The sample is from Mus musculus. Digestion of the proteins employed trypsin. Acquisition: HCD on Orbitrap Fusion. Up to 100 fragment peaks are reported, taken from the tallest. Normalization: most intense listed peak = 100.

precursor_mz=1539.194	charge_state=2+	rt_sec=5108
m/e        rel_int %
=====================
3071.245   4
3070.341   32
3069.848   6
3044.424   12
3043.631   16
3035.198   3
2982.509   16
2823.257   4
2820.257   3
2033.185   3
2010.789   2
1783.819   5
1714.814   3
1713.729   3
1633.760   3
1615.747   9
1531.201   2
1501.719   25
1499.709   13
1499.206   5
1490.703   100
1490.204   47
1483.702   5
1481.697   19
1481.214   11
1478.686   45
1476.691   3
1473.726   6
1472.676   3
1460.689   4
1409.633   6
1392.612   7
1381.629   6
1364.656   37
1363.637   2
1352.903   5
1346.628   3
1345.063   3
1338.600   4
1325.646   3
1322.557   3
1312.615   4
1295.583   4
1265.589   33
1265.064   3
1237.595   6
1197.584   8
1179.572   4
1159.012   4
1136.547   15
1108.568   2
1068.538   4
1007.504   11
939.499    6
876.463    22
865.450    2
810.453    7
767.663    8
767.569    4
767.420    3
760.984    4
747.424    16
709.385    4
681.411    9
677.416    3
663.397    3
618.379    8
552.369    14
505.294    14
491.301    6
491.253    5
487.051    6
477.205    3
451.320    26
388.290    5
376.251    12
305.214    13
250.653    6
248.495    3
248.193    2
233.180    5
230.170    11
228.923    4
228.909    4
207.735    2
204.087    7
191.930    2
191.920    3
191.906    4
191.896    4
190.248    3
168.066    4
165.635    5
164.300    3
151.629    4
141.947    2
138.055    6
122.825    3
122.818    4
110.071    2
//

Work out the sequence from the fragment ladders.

The 2+ precursor ion, m/z 1539.194, has neutral mass 3076.373 Da.

In the y series, reading runs from the C-terminus and begins at water plus a proton (19.018):
y1 451.320: +432.302 = K(+304.21)
y2 552.369: +101.049 = T
y3 681.411: +129.042 = E
y4 810.453: +129.042 = E
y5 939.499: +129.046 = E
y6 1068.538: +129.039 = E
y7 1197.584: +129.046 = E
y8 1312.615: +115.031 = D
y? 1713.729: +401.114 = a gap, left open
Intact peptide (MH+) less the final y ion: 1363.65 = a gap, left open

b ladder, starting at 1.007 for a proton, read from the N-terminus:
b1 376.251: +375.244 = A with the terminal +304.21
b2 505.294: +129.043 = E
b3 618.379: +113.085 = L/I
b4 747.424: +129.045 = E
b5 876.463: +129.039 = E
b6 1007.504: +131.041 = M
b7 1136.547: +129.043 = E
b8 1265.589: +129.042 = E
b9 1364.656: +99.067 = V
b10 1501.719: +137.063 = H

Between the cleavages of b 1501.719 and y 1312.615, by the precursor mass: 264.05 = a gap, left open

Together the steps give [TMTpro]-AELEEMEEVH[264.05]DEEEEETK[TMTpro], with each open stretch written as its mass. L = Leu or Ile.

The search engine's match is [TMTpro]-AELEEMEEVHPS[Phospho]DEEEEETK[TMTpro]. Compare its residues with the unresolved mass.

Gap 264.05 -> PS[Phospho] (264.051)
Its calculated mass is 3076.360 Da, and the precursor gives 3076.373.

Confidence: high, 99%
Fragment assignments:
- imm(H), 110.071
- intact tag, 305.214
- b1, 376.251
- y1, 451.320
- b2, 505.294
- y2, 552.369
- b3, 618.379
- y3-H2O, 663.397
- y3, 681.411
- b4, 747.424
- y4, 810.453
- b5, 876.463
- y5, 939.499
- b6, 1007.504
- y6, 1068.538
- b7, 1136.547
- y7-H2O, 1179.572
- y7, 1197.584
- a8, 1237.595
- b8, 1265.589
- y8-NH3, 1295.583
- y8, 1312.615
- b9, 1364.656
- y9-H3PO4, 1381.629
- a10, 1473.726
- y10-H3PO4, 1478.686
- b10-H2O, 1483.702
- p-H3PO4++, 1490.204
- p-H3PO4++ M+1, 1490.703
- b10, 1501.719
- y11-H3PO4, 1615.747
- y11, 1713.729
- y12-H3PO4, 1714.814